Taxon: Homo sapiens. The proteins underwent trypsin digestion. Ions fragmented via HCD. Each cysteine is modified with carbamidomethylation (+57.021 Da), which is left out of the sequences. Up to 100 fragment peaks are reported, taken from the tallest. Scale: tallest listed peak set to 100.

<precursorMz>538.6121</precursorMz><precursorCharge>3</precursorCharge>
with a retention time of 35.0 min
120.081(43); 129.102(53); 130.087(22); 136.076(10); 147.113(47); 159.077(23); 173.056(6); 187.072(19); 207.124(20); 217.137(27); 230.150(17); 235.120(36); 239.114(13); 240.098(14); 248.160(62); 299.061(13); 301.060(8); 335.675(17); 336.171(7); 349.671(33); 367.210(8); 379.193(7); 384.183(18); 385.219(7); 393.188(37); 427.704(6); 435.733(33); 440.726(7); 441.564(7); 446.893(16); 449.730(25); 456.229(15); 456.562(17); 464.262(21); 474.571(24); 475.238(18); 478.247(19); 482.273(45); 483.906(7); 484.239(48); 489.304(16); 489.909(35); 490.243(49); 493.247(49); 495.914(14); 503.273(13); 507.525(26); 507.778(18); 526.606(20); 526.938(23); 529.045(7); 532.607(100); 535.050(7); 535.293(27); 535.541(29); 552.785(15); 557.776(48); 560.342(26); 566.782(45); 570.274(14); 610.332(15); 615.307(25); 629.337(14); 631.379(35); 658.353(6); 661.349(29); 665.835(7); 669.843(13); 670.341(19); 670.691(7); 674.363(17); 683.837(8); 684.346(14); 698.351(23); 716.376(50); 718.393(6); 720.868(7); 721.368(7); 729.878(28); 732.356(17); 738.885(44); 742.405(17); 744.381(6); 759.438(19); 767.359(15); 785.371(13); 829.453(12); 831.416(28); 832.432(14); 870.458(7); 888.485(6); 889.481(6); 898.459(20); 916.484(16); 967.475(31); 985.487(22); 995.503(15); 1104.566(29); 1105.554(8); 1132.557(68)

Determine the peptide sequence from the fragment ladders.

A precursor at m/z 538.6121 with charge 3+ means a neutral mass of 1612.814 Da.

The y ladder begins at 19.018 (water plus a proton) and is read from the C-terminus:
y1 147.113: +128.095 = K
y2 248.160: +101.047 = T
y3 385.219: +137.059 = H
y4 482.273: +97.054 = P
y5 629.337: +147.064 = F
y6 716.376: +87.039 = S
y7 829.453: +113.077 = L/I
y8 916.484: +87.031 = S
Subtracting the last y ion from MH+: 697.34 = residues not identified by this step

b ladder (N-terminus first), start = proton (1.007):
b 570.274: +569.267 = residues not identified by this step
b 785.371: +215.097 = a gap consistent with N + T, or Q + S
b 898.459: +113.088 = L/I
b 985.487: +87.028 = S
b 1132.557: +147.070 = F

The complement of y 916.484 lies 128.07 from b 570.274: Q

So far the sequence reads <gap 569.267>QSLSFPHTK, with masses in place of the unread parts. Leu and Ile weigh the same, so both are written L.

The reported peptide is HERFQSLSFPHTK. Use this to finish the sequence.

HERF accounts for the 569.267 gap (calc. 569.271).
The peptide's calculated mass is 1612.811 Da.

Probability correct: 0.99
Matched peaks: imm. F = 120.081, y1-H2O = 129.102, y1-NH3 = 130.087, y1 = 147.113, int. PH-CO = 207.124, y2-H2O = 230.150, int. PH = 235.120, a2 = 239.114, y2 = 248.160, b5++ = 349.671, y3-H2O = 367.210, b6-H2O++ = 384.183, y3 = 385.219, b6++ = 393.188, b7-H2O++ = 440.726, b7++ = 449.730, y4-H2O = 464.262, y4 = 482.273, b8-H2O++ = 484.239, b8++ = 493.247, precursor-H2O+++ = 532.607, b9-H2O++ = 557.776, b9++ = 566.782, b4 = 570.274, b10++ = 615.307, y5 = 629.337, y11++ = 674.363, b11++ = 683.837, y6 = 716.376, y12-H2O++ = 729.878, y12++ = 738.885, b6-H2O = 767.359, b6 = 785.371, y7 = 829.453, a7 = 870.458, b7 = 898.459, y8 = 916.484, b8-H2O = 967.475, b8 = 985.487, a9 = 1104.566, b9 = 1132.557